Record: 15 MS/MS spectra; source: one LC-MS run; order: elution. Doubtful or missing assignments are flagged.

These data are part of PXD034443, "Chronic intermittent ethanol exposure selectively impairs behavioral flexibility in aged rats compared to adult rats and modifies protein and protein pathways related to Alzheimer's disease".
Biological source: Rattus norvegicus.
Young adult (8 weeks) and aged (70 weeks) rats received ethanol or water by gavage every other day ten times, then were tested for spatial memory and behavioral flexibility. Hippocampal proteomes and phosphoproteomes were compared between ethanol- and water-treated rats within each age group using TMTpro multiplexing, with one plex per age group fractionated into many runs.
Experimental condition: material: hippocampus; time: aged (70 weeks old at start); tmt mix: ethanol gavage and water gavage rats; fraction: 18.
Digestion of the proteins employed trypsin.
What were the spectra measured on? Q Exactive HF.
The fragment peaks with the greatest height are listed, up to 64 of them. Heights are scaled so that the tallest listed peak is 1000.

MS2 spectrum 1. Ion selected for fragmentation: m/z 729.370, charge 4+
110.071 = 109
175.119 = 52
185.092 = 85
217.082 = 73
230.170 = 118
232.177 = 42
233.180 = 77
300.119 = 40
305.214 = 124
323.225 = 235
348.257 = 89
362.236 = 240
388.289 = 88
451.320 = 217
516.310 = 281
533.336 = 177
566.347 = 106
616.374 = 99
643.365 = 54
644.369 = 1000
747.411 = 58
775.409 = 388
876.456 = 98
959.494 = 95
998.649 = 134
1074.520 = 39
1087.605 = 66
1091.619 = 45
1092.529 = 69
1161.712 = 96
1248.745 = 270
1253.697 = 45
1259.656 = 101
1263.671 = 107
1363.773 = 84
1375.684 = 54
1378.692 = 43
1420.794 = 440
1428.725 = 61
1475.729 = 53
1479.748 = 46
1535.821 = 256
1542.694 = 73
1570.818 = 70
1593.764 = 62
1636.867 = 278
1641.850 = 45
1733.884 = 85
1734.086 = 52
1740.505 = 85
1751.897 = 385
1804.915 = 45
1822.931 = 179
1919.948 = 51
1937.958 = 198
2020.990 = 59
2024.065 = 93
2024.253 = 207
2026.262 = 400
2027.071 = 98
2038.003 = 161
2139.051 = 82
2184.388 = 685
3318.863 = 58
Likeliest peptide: (tmtpro)-GPGQMTTN(deam)ADTDGDSYK(tmtpro)DK(tmtpro)
Confidence: almost certain, 99%
Cleavages seen: 17 of 18; Precursor neutral mass: 2913.451 Da
Peak annotations:
- int TN(deam), 217.082
- intact tag, 305.214
- b1, 362.236
- y1, 451.320
- b3, 516.310
- y2, 566.347
- a4, 616.374
- b4, 644.369
- a5, 747.411
- b5, 775.409
- b6, 876.456
- b7-H2O, 959.494
- y3, 998.649
- b8-H2O, 1074.520
- b8, 1092.529
- y4, 1161.712
- y5, 1248.745
- y6, 1363.773
- y7, 1420.794
- y8, 1535.821
- y9, 1636.867
- y10-H2O, 1733.884
- y10, 1751.897
- y11-H2O, 1804.915
- y11, 1822.931
- y12-H2O, 1919.948
- y12, 1937.958
- y13-H2O, 2020.990

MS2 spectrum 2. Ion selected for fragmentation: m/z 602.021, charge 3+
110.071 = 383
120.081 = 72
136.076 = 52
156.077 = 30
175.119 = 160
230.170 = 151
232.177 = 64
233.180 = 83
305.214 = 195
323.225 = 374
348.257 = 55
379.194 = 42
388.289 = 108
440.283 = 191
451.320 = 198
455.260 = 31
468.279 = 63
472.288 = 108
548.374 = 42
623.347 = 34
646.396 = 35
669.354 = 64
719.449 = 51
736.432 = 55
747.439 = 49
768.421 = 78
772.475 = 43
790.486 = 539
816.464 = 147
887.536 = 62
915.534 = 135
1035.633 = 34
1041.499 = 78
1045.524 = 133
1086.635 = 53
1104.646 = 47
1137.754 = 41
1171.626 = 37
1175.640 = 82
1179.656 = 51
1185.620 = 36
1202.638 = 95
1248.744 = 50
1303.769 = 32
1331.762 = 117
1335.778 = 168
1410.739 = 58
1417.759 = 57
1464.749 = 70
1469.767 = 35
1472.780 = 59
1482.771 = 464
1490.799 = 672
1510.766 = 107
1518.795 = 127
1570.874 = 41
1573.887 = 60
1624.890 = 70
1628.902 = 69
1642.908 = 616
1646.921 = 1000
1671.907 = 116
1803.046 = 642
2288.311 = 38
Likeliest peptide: (tmtpro)-YSGGVMK(tmtpro)PLSR via the M+1 peak
Confidence: more likely than not, 80%
Other contenders: anything else - less likely, 20%
Precursor neutral mass: 1803.041 Da (M+1 peak)
Peak annotations:
- Imm-Y, 136.076
- y1, 175.119
- intact tag, 305.214
- a1, 440.283
- y4-NH3, 455.260
- b1, 468.279
- y4, 472.288
- b4, 669.354
- b5, 768.421
- y6, 1035.633
- y9, 1248.744
- a7, 1303.769
- b7, 1331.762
- y10, 1335.778
- parent, 1803.046

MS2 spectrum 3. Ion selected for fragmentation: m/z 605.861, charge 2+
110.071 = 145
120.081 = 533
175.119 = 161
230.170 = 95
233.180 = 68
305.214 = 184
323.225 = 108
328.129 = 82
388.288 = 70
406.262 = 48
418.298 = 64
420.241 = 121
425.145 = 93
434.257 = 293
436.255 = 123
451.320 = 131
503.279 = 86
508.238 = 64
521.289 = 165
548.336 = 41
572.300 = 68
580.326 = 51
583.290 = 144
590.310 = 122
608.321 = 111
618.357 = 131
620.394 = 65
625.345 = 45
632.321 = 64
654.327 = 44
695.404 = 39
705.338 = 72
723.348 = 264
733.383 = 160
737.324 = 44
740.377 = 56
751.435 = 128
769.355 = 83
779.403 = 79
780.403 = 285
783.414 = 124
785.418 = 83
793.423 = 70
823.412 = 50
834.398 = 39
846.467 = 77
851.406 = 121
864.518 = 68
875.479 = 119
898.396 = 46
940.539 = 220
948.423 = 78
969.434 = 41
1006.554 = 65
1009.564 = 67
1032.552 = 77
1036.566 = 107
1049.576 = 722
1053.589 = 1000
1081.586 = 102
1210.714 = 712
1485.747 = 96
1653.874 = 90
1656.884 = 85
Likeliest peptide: (tmtpro)-LTTMLATR
Confidence: about even, 60%
Other contenders: anything else - about even, 40%
Precursor neutral mass: 1209.707 Da
Peak annotations:
- y1, 175.119
- intact tag, 305.214
- b1, 418.298
- b3, 620.394
- b4, 751.435
- y7, 793.423
- b5, 864.518
- parent, 1210.714

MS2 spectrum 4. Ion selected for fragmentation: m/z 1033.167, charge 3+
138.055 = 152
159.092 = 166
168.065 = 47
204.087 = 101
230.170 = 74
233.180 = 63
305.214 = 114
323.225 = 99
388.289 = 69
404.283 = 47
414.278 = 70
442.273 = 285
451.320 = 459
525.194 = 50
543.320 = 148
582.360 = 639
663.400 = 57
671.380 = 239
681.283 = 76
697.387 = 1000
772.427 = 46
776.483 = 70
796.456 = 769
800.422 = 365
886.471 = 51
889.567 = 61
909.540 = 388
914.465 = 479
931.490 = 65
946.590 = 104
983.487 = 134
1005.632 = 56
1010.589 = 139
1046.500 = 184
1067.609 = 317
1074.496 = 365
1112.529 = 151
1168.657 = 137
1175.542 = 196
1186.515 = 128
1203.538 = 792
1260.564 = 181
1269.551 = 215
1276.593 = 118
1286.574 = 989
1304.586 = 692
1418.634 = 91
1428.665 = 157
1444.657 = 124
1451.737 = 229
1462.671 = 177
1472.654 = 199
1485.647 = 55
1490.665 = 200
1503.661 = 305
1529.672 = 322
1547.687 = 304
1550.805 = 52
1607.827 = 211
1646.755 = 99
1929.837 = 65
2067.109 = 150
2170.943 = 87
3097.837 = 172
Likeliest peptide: (tmtpro)-HTQENC(cam)ETWGVN(-nh3)GETGTLVDMK(tmtpro)
Confidence: more likely than not, 70%
Other contenders: anything else - less likely, 30%
Precursor neutral mass: 3096.479 Da
Peak annotations:
- Imm-W, 159.092
- intact tag, 305.214
- a1, 414.278
- b1, 442.273
- y1, 451.320
- b2, 543.320
- y2, 582.360
- b3, 671.380
- y3, 697.387
- a4, 772.427
- y4, 796.456
- b4, 800.422
- a5, 886.471
- y5, 909.540
- b5, 914.465
- y6, 1010.589
- a6, 1046.500
- y7, 1067.609
- b6, 1074.496
- y8, 1168.657
- a7, 1175.542
- b7-NH3, 1186.515
- b7, 1203.538
- a8, 1276.593
- b8-H2O, 1286.574
- b8, 1304.586
- y11, 1451.737
- a9, 1462.671
- b9-H2O, 1472.654
- b9, 1490.665
- b10-H2O, 1529.672
- b10, 1547.687
- y12, 1550.805
- y13, 1607.827
- b11, 1646.755
- b14, 1929.837
- b17-H2O, 2170.943

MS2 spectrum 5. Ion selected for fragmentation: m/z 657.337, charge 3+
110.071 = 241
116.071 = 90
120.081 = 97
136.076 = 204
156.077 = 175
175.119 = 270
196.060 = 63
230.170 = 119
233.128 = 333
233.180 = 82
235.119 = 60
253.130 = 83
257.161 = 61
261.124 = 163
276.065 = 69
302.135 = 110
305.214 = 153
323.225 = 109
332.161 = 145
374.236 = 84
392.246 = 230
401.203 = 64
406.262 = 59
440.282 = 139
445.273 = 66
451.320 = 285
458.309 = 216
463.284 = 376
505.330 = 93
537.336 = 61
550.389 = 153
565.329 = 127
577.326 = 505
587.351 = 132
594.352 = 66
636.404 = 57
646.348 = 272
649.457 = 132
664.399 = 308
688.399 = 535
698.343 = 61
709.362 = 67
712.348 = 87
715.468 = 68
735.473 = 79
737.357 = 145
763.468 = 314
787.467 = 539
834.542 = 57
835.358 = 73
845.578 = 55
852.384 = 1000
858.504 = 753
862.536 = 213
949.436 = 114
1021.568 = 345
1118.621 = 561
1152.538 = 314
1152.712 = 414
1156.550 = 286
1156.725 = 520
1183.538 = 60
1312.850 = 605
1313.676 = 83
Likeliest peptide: (tmtpro)-SANC(cam)DPYAVTEAIVR
Confidence: almost certain, 99%
Cleavages seen: 12 of 14; Precursor neutral mass: 1968.989 Da; Termini: one end was not made by the enzyme
Peak annotations:
- Imm-Y, 136.076
- y1, 175.119
- int PY-CO, 233.128
- y2-NH3, 257.161
- int PY, 261.124
- int C(cam)D, 276.065
- int TEA, 302.135
- intact tag, 305.214
- int PYA, 332.161
- b1, 392.246
- int AVTE, 401.203
- b2-H2O, 445.273
- y4, 458.309
- b2, 463.284
- b3, 577.326
- y5, 587.351
- y6, 688.399
- a4, 709.362
- b4, 737.357
- y7, 787.467
- b5-NH3, 835.358
- b5, 852.384
- y8, 858.504
- b6, 949.436
- y9, 1021.568
- y10, 1118.621
- b8, 1183.538

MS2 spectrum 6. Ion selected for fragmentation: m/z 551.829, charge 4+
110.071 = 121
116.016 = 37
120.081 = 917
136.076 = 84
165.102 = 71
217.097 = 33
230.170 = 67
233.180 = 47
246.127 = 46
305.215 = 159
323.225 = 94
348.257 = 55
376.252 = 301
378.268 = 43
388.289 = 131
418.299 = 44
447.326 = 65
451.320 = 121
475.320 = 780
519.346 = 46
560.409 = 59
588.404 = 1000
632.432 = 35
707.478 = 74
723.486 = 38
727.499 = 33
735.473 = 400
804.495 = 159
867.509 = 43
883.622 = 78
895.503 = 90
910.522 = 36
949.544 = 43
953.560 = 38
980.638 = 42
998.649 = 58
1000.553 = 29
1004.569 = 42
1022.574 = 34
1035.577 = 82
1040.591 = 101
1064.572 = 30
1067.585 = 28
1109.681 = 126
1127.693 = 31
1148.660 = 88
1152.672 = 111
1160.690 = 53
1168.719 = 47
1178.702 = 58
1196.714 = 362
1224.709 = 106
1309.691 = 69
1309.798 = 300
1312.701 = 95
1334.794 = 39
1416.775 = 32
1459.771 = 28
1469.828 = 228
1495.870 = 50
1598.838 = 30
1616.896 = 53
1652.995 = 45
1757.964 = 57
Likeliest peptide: (tmtpro)-AVLFC(cam)LS(-h2o)EDK(tmtpro)K(tmtpro)
Confidence: more likely than not, 70%
Other contenders: (tmtpro)-AVLFC(cam)LSE(-h2o)DK(tmtpro)K(tmtpro) - less likely, 10%; (tmtpro)-AVLFC(cam)LSED(-h2o)K(tmtpro)K(tmtpro) - less likely, 5%
These differ only in where the modification sits.
Precursor neutral mass: 2203.287 Da
Peak annotations, assuming the first:
- Imm-F, 120.081
- intact tag, 305.215
- a1, 348.257
- b1, 376.252
- a2, 447.326
- y1, 451.320
- b2, 475.320
- a3, 560.409
- b3, 588.404
- a4, 707.478
- b4, 735.473
- a5, 867.509
- y2, 883.622
- b5, 895.503
- y3-H2O, 980.638
- y3, 998.649
- y4-H2O, 1109.681
- y4, 1127.693
- y5-H2O, 1178.702
- y5, 1196.714
- y6, 1309.798
- y7, 1469.828
- y8, 1616.896

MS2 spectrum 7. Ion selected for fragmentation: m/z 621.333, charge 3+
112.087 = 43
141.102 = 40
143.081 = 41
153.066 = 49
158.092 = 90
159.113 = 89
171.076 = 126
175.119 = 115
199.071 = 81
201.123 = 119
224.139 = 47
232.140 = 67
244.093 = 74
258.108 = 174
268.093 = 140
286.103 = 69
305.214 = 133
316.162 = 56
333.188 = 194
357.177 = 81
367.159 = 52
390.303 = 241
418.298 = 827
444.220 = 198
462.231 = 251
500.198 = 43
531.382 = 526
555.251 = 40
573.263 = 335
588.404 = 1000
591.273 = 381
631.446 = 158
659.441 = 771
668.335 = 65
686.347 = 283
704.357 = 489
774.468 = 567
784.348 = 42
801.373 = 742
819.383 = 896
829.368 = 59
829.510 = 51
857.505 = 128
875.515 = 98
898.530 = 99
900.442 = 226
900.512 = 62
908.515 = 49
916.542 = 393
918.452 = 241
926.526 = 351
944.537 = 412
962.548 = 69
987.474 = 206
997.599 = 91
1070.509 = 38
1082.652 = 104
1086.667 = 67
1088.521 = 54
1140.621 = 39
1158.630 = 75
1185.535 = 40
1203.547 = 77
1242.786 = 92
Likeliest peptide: unidentified
Precursor neutral mass: 1860.977 Da

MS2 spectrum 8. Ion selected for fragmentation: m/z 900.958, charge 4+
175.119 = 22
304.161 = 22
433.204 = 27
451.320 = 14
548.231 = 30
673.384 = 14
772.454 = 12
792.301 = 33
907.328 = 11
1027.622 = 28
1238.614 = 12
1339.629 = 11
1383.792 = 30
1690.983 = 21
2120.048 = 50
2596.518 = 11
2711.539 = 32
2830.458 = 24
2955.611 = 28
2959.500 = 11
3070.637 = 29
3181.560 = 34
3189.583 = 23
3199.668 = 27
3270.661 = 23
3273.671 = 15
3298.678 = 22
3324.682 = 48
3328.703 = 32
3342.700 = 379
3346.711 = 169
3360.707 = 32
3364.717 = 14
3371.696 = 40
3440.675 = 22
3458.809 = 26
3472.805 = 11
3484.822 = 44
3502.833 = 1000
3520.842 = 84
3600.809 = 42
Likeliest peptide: (tmtpro)-AVS(ph)EVVRPASTPPIMASAIK(tmtpro)DEDDEER
Confidence: highly likely, 90%
Cleavages seen: 11 of 26; Precursor neutral mass: 3599.803 Da
Peak annotations:
- y1, 175.119
- y2, 304.161
- y3, 433.204
- y4, 548.231
- b4-H3PO4, 673.384
- b5-H3PO4, 772.454
- y6, 792.301
- y7, 907.328
- b7-H3PO4, 1027.622
- y20^2, 1238.614
- y8, 1339.629
- b11-H3PO4, 1383.792
- b14-H3PO4, 1690.983
- y16, 2120.048
- b20-H3PO4, 2596.518
- b21-H3PO4, 2711.539
- y23, 2830.458
- b23-H3PO4, 2955.611
- y24, 2959.500
- b24-H3PO4, 3070.637
- b25-H3PO4, 3199.668
- b26-H3PO4, 3328.703
- parent, 3600.809

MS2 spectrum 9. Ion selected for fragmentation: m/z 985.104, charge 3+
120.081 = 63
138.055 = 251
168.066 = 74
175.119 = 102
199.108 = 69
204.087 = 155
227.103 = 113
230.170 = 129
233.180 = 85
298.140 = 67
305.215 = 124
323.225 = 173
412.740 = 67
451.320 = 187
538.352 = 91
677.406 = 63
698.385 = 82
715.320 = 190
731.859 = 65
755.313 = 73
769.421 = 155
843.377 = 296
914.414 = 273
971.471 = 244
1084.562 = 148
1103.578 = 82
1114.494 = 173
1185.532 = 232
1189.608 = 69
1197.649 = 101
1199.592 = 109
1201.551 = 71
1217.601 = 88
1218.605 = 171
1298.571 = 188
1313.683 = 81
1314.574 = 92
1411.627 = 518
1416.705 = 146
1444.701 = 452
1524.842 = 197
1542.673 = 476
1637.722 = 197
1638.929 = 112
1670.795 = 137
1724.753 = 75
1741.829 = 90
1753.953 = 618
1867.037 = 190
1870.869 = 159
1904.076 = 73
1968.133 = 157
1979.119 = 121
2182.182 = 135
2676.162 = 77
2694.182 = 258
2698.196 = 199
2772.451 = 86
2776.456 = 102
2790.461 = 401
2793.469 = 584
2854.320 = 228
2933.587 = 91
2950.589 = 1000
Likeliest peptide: (tmtpro)-RFS(ph)FC(cam)FSPEPEAEAAAGPGPC(cam)ER
Confidence: highly likely, 90%
Cleavages seen: 10 of 22; Precursor neutral mass: 2952.290 Da
Peak annotations:
- Imm-F, 120.081
- y1, 175.119
- int PEA, 298.140
- intact tag, 305.215
- b4-H3PO4^2, 412.740
- b3-H3PO4, 677.406
- y6, 715.320
- y7-NH3, 755.313
- y8, 843.377
- y9, 914.414
- y11, 1114.494
- y12, 1185.532
- b7-H3PO4, 1218.605
- b7-H2O, 1298.571
- y13, 1314.574
- y14, 1411.627
- b9-H3PO4, 1444.701
- b9, 1542.673
- y16, 1637.722
- b11-H3PO4, 1670.795
- y17, 1724.753
- b12-H3PO4, 1741.829
- b13-H3PO4, 1870.869

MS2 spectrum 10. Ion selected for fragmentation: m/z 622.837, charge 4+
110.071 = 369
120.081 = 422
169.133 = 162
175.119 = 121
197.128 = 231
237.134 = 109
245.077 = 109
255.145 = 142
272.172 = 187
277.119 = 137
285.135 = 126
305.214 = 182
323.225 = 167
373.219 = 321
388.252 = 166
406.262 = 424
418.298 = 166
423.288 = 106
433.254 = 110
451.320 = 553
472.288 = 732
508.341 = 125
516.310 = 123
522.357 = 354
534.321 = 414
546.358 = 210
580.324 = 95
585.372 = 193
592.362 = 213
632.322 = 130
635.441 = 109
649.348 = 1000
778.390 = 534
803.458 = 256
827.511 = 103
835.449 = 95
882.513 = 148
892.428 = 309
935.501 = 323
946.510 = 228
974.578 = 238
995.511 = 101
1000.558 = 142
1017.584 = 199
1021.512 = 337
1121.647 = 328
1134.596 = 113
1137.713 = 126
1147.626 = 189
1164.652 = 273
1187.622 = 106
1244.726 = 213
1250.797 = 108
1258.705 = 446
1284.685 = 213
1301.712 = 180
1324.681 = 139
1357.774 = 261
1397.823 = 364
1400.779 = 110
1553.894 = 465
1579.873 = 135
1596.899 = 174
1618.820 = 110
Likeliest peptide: (tmtpro)-LQSSDGEIFEVDVEIAK(tmtpro) via the M+1 peak
Confidence: highly likely, 90%
Cleavages seen: 8 of 16; Precursor neutral mass: 2487.319 Da (M+1 peak)
Peak annotations:
- Imm-F, 120.081
- intact tag, 305.214
- b1, 418.298
- y1, 451.320
- y2, 522.357
- b2, 546.358
- y3, 635.441
- b5, 835.449
- b7, 1021.512
- b8, 1134.596

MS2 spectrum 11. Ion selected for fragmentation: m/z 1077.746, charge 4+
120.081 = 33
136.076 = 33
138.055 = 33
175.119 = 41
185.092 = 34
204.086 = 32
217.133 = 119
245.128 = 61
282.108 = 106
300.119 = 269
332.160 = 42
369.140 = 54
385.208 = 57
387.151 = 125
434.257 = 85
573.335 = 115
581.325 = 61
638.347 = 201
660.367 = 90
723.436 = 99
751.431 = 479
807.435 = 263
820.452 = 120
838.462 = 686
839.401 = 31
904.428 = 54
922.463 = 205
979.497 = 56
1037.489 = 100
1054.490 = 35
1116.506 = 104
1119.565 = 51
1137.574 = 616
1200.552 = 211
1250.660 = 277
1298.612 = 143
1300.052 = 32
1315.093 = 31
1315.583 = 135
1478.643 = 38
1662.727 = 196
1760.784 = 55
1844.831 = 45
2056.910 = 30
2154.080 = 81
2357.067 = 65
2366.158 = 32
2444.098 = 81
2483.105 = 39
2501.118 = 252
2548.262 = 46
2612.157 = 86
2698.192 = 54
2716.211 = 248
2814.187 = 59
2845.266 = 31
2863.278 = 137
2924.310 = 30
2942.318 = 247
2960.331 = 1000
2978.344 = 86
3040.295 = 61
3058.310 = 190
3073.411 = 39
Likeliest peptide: (tmtpro)-EFGISPSDIPFSQGSGSRPDLS(ph)PSYDYDDFSPSITR
Confidence: almost certain, 98%
Cleavages seen: 21 of 35; Precursor neutral mass: 4306.955 Da
Peak annotations:
- Imm-F, 120.081
- Imm-Y, 136.076
- y1, 175.119
- int SP, 185.092
- int PF-CO, 217.133
- int PF, 245.128
- int PSD-H2O, 282.108
- int PSD, 300.119
- int PFS, 332.160
- int ISPS, 385.208
- int SPSD, 387.151
- b1, 434.257
- y5, 573.335
- b2, 581.325
- b3, 638.347
- y6, 660.367
- a4, 723.436
- b4, 751.431
- y7, 807.435
- b5-H2O, 820.452
- b5, 838.462
- y8, 922.463
- y9, 1037.489
- b8-H2O, 1119.565
- b8, 1137.574
- y10, 1200.552
- b9, 1250.660
- y23^2, 1300.052
- y11, 1315.583
- y12, 1478.643
- y14, 1662.727
- y16-H3PO4, 1844.831
- y18-H3PO4, 2056.910
- b18, 2154.080
- y21-H3PO4, 2357.067
- b20, 2366.158
- y22-H3PO4, 2444.098
- y23-H3PO4, 2501.118
- b22-H3PO4, 2548.262
- y25-H3PO4, 2716.211
- y25, 2814.187
- y26-H3PO4, 2863.278
- y27-H3PO4, 2960.331
- y27-H2O, 3040.295
- y27, 3058.310
- y28-H3PO4, 3073.411

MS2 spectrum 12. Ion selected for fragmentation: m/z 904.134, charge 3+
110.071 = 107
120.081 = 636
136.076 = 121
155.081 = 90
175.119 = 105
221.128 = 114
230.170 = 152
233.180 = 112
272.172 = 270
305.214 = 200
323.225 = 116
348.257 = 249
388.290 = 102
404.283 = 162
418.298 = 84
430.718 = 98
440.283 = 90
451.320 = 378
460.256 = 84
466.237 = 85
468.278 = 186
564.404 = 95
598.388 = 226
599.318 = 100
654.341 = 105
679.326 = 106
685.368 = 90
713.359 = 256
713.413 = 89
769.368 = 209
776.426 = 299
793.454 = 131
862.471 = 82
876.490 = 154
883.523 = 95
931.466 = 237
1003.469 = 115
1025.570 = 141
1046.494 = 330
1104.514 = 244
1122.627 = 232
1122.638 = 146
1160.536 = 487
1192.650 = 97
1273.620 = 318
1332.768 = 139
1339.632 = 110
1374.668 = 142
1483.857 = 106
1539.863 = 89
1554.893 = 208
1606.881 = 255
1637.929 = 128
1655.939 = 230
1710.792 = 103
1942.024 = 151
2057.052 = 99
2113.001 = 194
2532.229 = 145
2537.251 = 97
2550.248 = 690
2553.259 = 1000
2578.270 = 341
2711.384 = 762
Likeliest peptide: unassigned
Precursor neutral mass: 2709.380 Da

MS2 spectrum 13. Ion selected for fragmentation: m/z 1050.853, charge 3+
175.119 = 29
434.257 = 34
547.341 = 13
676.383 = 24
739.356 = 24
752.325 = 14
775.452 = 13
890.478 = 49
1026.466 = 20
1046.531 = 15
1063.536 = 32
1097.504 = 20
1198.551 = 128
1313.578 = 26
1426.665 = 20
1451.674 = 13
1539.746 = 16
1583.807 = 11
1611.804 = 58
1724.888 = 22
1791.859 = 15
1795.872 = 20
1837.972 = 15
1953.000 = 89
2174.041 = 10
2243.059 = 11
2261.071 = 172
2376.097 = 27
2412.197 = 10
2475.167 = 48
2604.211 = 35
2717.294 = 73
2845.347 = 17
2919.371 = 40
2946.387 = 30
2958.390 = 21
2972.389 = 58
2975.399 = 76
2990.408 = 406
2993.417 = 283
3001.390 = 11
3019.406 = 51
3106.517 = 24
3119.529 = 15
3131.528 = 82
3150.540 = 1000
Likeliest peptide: (tmtpro)-EIEVDSSPSVLEILDTAGTEQFASMR + a sodium ion in place of a proton (+21.982 Da) (site open)
Confidence: highly likely, 90%
Precursor neutral mass: 3149.537 Da
Peak annotations:
- y1, 175.119
- b1, 434.257
- b2, 547.341
- b3, 676.383
- y6, 739.356
- b4, 775.452
- b5, 890.478
- y9, 1026.466
- b7-H2O, 1046.531
- y10, 1097.504
- y11, 1198.551
- y12, 1313.578
- y13, 1426.665
- y14, 1539.746
- a12, 1583.807
- b12, 1611.804
- b13, 1724.888
- b14, 1837.972
- b15, 1953.000
- y20, 2174.041
- y21-H2O, 2243.059
- y21, 2261.071
- y22, 2376.097
- b20, 2412.197
- y23, 2475.167
- y24, 2604.211
- y25, 2717.294
- parent, 3150.540

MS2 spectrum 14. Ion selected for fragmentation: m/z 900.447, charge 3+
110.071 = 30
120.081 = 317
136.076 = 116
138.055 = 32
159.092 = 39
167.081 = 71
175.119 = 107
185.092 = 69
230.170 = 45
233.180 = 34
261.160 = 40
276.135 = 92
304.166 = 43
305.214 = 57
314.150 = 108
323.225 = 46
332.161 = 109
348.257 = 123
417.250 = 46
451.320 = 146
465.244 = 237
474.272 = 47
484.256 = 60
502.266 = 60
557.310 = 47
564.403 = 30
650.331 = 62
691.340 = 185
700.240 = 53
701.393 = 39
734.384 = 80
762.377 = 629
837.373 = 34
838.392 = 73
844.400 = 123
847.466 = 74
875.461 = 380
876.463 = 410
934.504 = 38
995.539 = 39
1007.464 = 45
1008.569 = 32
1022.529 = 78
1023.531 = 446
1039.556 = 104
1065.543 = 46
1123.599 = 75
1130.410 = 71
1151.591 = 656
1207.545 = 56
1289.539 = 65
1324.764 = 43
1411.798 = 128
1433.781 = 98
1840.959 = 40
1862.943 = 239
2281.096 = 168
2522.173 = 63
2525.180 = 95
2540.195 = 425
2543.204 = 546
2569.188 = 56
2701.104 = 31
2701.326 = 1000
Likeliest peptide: (tmtpro)-DTMADGAWDSPALLVELENAVR and a sodium ion in place of a proton (+21.982 Da), position not fixed by the fragments
Confidence: less likely, 30%
Other contenders: anything else - more likely than not, 70%
Precursor neutral mass: 2698.319 Da
Peak annotations:
- Imm-W, 159.092
- y1, 175.119
- intact tag, 305.214
- y6, 701.393
- b5, 838.392
- b9, 1289.539

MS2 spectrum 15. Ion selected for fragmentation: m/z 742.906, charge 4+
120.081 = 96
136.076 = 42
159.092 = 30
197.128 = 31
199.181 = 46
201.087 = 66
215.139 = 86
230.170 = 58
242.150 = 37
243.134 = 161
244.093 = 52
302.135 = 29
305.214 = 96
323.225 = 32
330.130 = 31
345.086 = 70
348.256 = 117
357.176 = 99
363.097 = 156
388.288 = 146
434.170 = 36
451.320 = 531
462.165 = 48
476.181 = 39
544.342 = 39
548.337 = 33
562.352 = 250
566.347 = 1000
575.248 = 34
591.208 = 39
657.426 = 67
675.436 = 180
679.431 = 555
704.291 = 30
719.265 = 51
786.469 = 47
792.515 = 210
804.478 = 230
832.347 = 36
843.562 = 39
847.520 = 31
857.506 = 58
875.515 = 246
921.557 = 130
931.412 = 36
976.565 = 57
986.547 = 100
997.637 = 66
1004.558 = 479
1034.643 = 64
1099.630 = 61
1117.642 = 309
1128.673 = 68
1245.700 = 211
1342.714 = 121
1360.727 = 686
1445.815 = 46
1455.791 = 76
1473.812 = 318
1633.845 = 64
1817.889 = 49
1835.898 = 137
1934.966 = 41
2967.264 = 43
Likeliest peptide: EK(tmtpro)IEAELQDIC(cam)SDVLELLDK(tmtpro)
Confidence: almost certain, 99%
Cleavages seen: 17 of 19; Precursor neutral mass: 2967.595 Da
Peak annotations:
- int EA, 201.087
- int IE-CO, 215.139
- int LQ, 242.150
- int IE, 243.134
- int QD, 244.093
- int SDV, 302.135
- intact tag, 305.214
- int EAE, 330.130
- int C(cam)SD-H2O, 345.086
- int LQD, 357.176
- int C(cam)SD, 363.097
- y1, 451.320
- int C(cam)SDV, 462.165
- int DIC(cam)S, 476.181
- b2-H2O, 544.342
- y2-H2O, 548.337
- b2, 562.352
- y2, 566.347
- b3-H2O, 657.426
- b3, 675.436
- y3, 679.431
- b4-H2O, 786.469
- y4, 792.515
- b4, 804.478
- a5, 847.520
- b5-H2O, 857.506
- b5, 875.515
- y5, 921.557
- a6, 976.565
- b6-H2O, 986.547
- b6, 1004.558
- y6, 1034.643
- b7-H2O, 1099.630
- b7, 1117.642
- b8, 1245.700
- b9-H2O, 1342.714
- b9, 1360.727
- a10, 1445.815
- b10-H2O, 1455.791
- b10, 1473.812
- b11, 1633.845
- b13-H2O, 1817.889
- b13, 1835.898
- b14, 1934.966